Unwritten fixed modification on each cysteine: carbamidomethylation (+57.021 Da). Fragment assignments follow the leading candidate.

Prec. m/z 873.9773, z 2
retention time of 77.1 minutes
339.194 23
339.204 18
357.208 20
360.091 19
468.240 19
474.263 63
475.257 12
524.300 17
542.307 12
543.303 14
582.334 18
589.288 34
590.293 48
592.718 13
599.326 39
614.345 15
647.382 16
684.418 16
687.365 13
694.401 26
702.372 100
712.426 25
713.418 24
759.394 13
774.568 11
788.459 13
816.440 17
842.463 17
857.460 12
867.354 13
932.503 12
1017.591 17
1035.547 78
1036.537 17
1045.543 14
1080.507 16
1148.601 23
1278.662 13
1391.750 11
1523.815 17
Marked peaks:
m/z 474.263: y4+
m/z 589.288: y5+
m/z 702.372: y6+
m/z 1035.547: y9+
m/z 357.208: b4+
m/z 712.426: b7+
m/z 932.503: b9+
m/z 687.365: y12-NH3++
m/z 339.204: b4-H2O+
m/z 694.401: b7-H2O+
m/z 857.460: b8-H2O+
m/z 684.418: a7+
Top hit: AVSVIELYGILDPTTR
Match confidence: 90%
Elemental formula: C79H131N19O25
Bond coverage: 6 of 15
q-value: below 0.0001
Neutral mass: 1745.940 Da

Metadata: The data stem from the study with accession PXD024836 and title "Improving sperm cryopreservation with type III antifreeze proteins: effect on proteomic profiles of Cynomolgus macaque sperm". The sample: organism: Macaca fascicularis; material: sperm. Proteins were cut into peptides with trypsin. Note that the instrument was timsTOF Pro.